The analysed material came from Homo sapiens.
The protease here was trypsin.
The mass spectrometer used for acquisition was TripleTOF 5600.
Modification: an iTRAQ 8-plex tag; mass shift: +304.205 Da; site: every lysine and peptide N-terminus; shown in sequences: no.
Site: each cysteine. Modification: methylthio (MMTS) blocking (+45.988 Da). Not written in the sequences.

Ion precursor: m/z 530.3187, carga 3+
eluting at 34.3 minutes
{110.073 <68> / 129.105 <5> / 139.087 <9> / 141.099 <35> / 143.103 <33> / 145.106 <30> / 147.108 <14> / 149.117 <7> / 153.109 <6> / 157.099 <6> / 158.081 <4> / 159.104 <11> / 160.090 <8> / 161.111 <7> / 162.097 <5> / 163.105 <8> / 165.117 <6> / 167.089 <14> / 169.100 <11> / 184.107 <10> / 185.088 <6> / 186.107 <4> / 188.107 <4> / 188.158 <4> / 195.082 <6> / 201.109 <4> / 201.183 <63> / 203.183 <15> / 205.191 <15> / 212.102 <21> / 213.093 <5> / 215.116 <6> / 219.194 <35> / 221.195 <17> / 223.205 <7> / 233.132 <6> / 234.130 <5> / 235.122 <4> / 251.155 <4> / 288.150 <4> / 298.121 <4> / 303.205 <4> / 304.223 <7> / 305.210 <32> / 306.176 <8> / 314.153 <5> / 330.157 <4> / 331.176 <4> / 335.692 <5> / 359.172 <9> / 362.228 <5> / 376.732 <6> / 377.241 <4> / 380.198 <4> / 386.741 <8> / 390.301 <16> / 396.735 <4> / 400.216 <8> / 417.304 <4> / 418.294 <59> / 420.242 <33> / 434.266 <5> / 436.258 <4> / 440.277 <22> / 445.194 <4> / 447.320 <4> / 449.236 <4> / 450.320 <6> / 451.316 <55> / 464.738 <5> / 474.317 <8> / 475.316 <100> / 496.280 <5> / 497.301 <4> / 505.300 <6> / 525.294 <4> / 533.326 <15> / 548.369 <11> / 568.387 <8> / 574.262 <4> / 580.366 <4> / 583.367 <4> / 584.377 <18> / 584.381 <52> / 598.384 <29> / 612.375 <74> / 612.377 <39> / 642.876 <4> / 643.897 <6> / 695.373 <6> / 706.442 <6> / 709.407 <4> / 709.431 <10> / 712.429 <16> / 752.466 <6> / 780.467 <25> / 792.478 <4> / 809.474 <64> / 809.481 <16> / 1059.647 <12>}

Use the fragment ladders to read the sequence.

Precursor (3+) at m/z 530.3187: neutral mass 1587.934 Da.

y series, C-terminal residue first, counted from water plus a proton (19.018):
y1 451.316: +432.298 = K(+304.21)
y2 598.384: +147.068 = F
y3 712.429: +114.045 = N
y4 809.481: +97.052 = P
Going from the last y ion to the whole peptide (MH+): 779.46 = a gap, not read here

The b ladder begins at 1.007 (a proton) and is read from the N-terminus:
b1 418.294: +417.287 = L/I with the terminal +304.21
b2 475.316: +57.022 = G
b3 612.377: +137.061 = H
b4 709.431: +97.054 = P
b5 780.467: +71.036 = A

Peptide match IGHPAPNFK; calc. mass 1587.935 Da. Note that the steps do not separate L from I.

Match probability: 99%
Annotation: {"b2+": 475.316, "Imm-H": 110.073, "b1+": 418.294, "y1+": 451.316, "a3+": 584.381, "b3+": 612.377, "tag ion": 305.210, "y2+": 598.384, "b5+": 780.467, "a1+": 390.301, "y3+": 712.429, "y4+": 809.481, "b4+": 709.431, "int. PNF": 359.172, "a5+": 752.466, "b7++": 496.280, "a2+": 447.320, "y4-NH3++": 396.735}